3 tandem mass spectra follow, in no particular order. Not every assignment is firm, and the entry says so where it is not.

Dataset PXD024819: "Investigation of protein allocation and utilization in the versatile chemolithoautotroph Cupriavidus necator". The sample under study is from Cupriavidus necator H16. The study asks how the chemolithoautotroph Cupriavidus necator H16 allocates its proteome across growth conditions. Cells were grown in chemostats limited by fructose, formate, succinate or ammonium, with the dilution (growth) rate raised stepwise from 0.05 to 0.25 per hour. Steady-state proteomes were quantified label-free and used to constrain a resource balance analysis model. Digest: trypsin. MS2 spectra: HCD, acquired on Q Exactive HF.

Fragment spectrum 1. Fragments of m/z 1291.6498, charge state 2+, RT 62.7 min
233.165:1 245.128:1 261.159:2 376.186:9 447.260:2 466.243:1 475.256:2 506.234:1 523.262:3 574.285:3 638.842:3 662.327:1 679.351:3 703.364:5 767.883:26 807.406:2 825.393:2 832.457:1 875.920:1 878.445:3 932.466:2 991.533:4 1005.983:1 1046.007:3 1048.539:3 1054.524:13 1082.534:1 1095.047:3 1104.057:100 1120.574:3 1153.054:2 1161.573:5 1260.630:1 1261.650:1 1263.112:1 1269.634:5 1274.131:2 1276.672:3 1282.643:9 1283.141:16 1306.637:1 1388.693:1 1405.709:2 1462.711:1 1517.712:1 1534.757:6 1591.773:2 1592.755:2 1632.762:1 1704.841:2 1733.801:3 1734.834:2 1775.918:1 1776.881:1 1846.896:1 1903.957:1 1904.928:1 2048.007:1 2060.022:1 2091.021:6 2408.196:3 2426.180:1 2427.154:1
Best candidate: FLDVPFLTDEEREIAQGVGGYAR (70%); or FLDVPFITDEEREIAQGVGGYAR (30%)
The sequence fits with Ile and with Leu.
Peaks accounted for for the first candidate:
233.17,a2+
245.13,int. PF
261.16,b2+
376.19,b3+
447.26,a4+
466.24,y4+
475.26,b4+
506.23,y5-NH3+
523.26,y5+
574.29,int. PFLTD
638.84,y12++
662.33,y7-NH3+
679.35,y7+
703.36,y13++
767.88,y14++
807.41,y8+
825.39,y15++
832.46,b7+
875.92,y16++
878.45,y9+
932.47,y17++
991.53,y10+
1005.98,y18++
1046.01,y19-NH3++
1048.54,b9+
1054.52,y19++
1095.05,y20-H2O++
1104.06,y20++
1120.57,y11+
1153.05,y21-NH3++
1161.57,y21++
1276.67,y12+
1282.64,precursor-H2O++
1283.14,precursor-NH3++
1306.64,b11+
1388.69,y13-NH3+
1405.71,y13+
1462.71,b12+
1517.71,y14-NH3+
1534.76,y14+
1591.77,b13+
1632.76,y15-NH3+
1704.84,b14+
1733.80,y16-NH3+
1846.90,y17-NH3+
1903.96,b16+
2060.02,b18+
2091.02,y19-NH3+
2408.20,b22+

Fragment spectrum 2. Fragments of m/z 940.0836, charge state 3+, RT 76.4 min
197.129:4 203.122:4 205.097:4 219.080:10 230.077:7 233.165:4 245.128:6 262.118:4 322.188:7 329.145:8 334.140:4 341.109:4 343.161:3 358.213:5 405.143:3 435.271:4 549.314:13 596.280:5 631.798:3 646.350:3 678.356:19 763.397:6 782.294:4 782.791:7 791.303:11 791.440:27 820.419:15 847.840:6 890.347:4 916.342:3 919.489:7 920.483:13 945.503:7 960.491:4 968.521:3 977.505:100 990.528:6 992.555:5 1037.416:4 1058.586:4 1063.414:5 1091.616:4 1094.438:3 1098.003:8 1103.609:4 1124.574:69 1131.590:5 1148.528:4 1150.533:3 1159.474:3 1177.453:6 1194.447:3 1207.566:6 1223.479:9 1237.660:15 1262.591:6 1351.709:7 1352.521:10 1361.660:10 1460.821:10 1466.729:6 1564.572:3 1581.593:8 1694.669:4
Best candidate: TGN(+0.98)MNFSHFGEEN(+0.98)NLFGELENLFR (70%); or TGN(+0.98)MNFSHFGEENN(+0.98)LFGELENLFR (20%)
Too few site-determining ions to place the modification firmly.
Peaks accounted for for the first candidate:
205.10,int. FG
230.08,int. N(+0.98)N
262.12,int. NF
322.19,y2+
334.14,int. FGE
343.16,int. N(+0.98)NL
405.14,b4+
435.27,y3+
549.31,y4+
678.36,y5+
782.29,b14-H2O++
782.79,b14-NH3++
791.30,b14++
791.44,y6+
847.84,b15++
890.35,b8+
920.48,y7+
977.51,y8+
1037.42,b9+
1094.44,b10+
1124.57,y9+
1150.53,y19++
1207.57,y20++
1223.48,b11+
1237.66,y10+
1351.71,y11+
1352.52,b12+
1466.73,y12+
1564.57,b14-NH3+
1581.59,b14+
1694.67,b15+

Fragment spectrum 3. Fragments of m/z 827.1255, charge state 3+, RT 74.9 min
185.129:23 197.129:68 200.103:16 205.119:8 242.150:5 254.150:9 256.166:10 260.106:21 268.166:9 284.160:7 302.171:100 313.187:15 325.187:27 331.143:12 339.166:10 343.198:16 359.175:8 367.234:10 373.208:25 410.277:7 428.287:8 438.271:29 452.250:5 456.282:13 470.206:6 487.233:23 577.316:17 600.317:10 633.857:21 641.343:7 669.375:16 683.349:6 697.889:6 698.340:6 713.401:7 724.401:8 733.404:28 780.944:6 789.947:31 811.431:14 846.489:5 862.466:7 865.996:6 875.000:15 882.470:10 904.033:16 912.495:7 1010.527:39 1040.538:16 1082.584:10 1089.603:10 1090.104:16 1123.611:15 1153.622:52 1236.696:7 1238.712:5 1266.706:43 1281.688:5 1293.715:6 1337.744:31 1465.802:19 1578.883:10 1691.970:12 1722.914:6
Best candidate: ALASIPSRDELIAQLLGVMQAPVS (50%); or ALASIPSRDELLAQLLGVMQAPVS (50%)
The sequence fits with Ile and with Leu.
Peaks accounted for for the first candidate:
185.13,b2+
197.13,int. PV
200.10,int. AQ
205.12,y2+
242.15,int. QL
256.17,b3+
260.11,int. MQ
268.17,int. APV
284.16,y3-H2O+
302.17,y3+
313.19,int. IAQ
325.19,b4-H2O+
331.14,int. MQA
343.20,b4+
359.18,int. VMQ
373.21,y4+
428.29,a5+
438.27,b5-H2O+
456.28,b5+
577.32,b11++
633.86,b12++
669.38,b13++
724.40,b14-H2O++
733.40,b14++
780.94,b15-H2O++
789.95,b15++
846.49,b16++
866.00,b17-H2O++
875.00,b17++
1040.54,b10+
1089.60,b21++
1090.10,b21++ M+1
1153.62,b11+
1238.71,a12+
1266.71,b12+
1337.74,b13+
1465.80,b14+
1578.88,b15+
1691.97,b16+